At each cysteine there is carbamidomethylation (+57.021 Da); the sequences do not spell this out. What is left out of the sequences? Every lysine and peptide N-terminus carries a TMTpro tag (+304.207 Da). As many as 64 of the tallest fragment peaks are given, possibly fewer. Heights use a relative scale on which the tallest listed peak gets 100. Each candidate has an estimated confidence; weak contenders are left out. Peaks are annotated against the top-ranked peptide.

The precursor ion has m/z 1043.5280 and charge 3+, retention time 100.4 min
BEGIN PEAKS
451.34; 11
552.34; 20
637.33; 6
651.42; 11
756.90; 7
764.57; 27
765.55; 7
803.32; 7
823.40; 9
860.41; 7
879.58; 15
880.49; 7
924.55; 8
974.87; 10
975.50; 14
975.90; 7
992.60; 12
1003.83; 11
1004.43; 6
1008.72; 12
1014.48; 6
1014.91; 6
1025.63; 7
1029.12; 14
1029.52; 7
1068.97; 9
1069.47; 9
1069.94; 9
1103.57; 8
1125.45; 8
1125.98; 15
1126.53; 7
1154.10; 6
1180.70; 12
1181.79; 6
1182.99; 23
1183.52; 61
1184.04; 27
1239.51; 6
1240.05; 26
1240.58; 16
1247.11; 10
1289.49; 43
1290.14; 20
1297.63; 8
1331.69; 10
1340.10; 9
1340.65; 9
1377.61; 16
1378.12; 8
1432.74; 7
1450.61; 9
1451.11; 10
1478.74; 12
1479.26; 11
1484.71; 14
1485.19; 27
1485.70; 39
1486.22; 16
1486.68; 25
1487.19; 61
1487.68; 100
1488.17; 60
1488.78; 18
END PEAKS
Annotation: y1 +K (451.34), y2 +T (552.34), y3 +V (651.42), y4 +L (764.57), y5 +D (879.58), y6 +I (992.60), y8 +GM (1180.70), y9 +E[+21.9819] (1331.69), y10 +T (1432.74), y20++ (1247.11), y21++ +T (1297.63), y22++ +C (1377.61), b3 +ACT (637.33), b4 +W (823.40), b5 +T (924.55), b11++ (756.90), b15++ (974.87), b16++ +G (1003.83), b17++ +M (1069.47), b18++ +I (1125.98), b19++ +D (1183.52), b20++ +L (1240.05), b21++ +V (1289.49), b22++ +T (1340.10), y4 iso1 (765.55), y5 iso1 (880.49), y8 iso1 (1181.79)
First choice: ACTWTGGCTNVALTEGMIDLVTK, carrying a sodium ion in place of a proton (+21.982 Da) at an undetermined site (about even, 40%)
Precursor neutral mass: 3127.562 Da

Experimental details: Sample: Streptomyces formicae. Conditions of this sample: material: whole-cell biomass; medium: SFM agar; time: 5 days growth. The digestion used trypsin. Measured on Orbitrap Eclipse (CID). Fragments were measured at unit resolution, so match them within 0.5 m/z.